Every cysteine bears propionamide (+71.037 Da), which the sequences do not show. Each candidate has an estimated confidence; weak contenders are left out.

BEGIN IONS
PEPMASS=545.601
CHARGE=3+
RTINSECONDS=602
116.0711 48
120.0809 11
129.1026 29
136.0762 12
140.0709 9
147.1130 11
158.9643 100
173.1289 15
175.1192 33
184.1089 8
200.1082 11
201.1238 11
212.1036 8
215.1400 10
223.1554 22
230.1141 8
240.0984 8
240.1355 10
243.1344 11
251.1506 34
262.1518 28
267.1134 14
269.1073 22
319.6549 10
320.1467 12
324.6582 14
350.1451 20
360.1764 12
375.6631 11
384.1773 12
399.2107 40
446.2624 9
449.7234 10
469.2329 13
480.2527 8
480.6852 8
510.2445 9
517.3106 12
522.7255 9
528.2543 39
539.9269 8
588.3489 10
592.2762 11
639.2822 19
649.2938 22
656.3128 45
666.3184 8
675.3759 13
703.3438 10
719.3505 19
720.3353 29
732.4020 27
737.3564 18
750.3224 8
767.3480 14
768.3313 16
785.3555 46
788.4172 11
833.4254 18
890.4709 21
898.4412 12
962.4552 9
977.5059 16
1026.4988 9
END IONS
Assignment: QTHLEGALEQEHSR
ID confidence: 99%
Other possibilities: none in contention
Elemental formula: C67H107N23O25
Monoisotopic mass: 1633.7808 Da
Intensity explained: 58%
Backbone bonds with an ion: 11 of 13
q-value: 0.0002
Protein: Multimerin-1 (MMRN1, Q13201)
Position in protein: 485-498
Order not fixed by the main ion series: Q1-T2, H3-L4
Labelled peaks:
- 175.1192: y1
- 200.1082: y3++
- 212.1036: b2-H2O
- 215.1400: internal-LE-CO
- 223.1554: internal-HL-CO
- 230.1141: b2
- 243.1344: internal-LE
- 251.1506: internal-HL
- 262.1518: y2
- 319.6549: y5-H2O++
- 320.1467: y5-NH3++
- 324.6582: b6-H2O++
- 350.1451: b3-NH3
- 360.1764: b7-H2O++
- 384.1773: y6-H2O++
- 399.2107: y3
- 449.7234: y7++
- 469.2329: y12+++
- 480.2527: b4
- 510.2445: y4-H2O
- 528.2543: y4
- 539.9269: parent-NH3+++
- 592.2762: b5-NH3
- 639.2822: y5-NH3
- 649.2938: b6-NH3
- 656.3128: y5
- 666.3184: b6
- 703.3438: y12++
- 719.3505: b7-H2O
- 720.3353: b7-NH3
- 737.3564: b7
- 767.3480: y6-H2O
- 768.3313: y6-NH3
- 785.3555: y6
- 898.4412: y7
- 962.4552: b9-NH3
- 1026.4988: y9

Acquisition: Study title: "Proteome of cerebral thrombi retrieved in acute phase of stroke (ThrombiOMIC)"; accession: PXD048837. Sample from Homo sapiens. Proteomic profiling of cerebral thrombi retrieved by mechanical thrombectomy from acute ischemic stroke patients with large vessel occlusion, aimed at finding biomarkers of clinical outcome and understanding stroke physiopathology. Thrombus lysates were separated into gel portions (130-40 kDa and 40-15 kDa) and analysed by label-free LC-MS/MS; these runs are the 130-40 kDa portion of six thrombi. Experimental condition: material: cerebral thrombus; clinical group: acute ischemic stroke with large vessel occlusion; treatment: mechanical thrombectomy; extract: gel portion 130-40 kDa, in-gel tryptic digest. Digested with trypsin. Peptides were fragmented with HCD and the spectra were recorded on Q Exactive.